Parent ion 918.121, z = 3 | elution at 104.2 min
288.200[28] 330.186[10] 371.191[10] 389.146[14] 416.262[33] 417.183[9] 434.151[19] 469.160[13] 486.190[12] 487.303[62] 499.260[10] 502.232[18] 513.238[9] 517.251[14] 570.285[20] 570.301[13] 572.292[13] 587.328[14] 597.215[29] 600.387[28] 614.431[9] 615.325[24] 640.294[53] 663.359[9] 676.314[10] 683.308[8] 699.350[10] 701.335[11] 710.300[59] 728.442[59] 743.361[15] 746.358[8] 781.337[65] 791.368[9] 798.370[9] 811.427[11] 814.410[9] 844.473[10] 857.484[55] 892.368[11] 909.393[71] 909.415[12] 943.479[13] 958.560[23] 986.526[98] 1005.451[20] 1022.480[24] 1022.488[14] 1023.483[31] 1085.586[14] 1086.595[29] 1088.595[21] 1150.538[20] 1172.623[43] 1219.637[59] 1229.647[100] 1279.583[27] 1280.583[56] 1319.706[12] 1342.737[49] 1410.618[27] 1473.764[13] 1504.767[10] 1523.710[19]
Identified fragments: 288.200 = y(2), 416.262 = y(3), 487.303 = y(4), 600.387 = y(5), 728.442 = y(6), 857.484 = y(7), 986.526 = y(8), 1085.586 = y(9), 1172.623 = y(10), 1229.647 = y(11), 615.325 = y(11)²⁺, 1342.737 = y(12), 1473.764 = y(13), 469.160 = b(3), 597.215 = b(4), 710.300 = b(5), 781.337 = b(6), 909.393 = b(7), 1022.480 = b(8), 1150.538 = b(9), 1279.583 = b(10), 1410.618 = b(11), 1523.710 = b(12), 663.359 = y(12)-NH3²⁺, 892.368 = b(7)-NH3, 1005.451 = b(8)-NH3, 371.191 = internal IQE, 389.146 = internal QEM, 434.151 = internal C(pam)MQ, 502.232 = internal IQEM
First choice: YC(pam)MQLAQIQEMIGSVEEQLAQLR
ID confidence: very high, 99%
PTMs: propionamide on C2
Formula: C117H194N32O38S3
Intensity explained: 65%
Protein: Keratin, type I cytoskeletal 14 (KRT14, P02533)
Position in protein: 366-388
Neutral mass: 2751.341 Da
Order taken from the database: Y1-M3, L22-R23

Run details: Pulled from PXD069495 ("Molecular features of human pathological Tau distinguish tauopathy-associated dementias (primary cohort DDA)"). Taxonomy: Homo sapiens. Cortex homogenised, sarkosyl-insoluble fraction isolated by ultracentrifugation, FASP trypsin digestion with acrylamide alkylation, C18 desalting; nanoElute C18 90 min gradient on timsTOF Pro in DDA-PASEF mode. Conditions of this sample: material: cerebral cortex; clinical group: Alzheimer disease; extract: sarkosyl-insoluble fraction. Protein cleavage by trypsin. Which instrument? timsTOF Pro.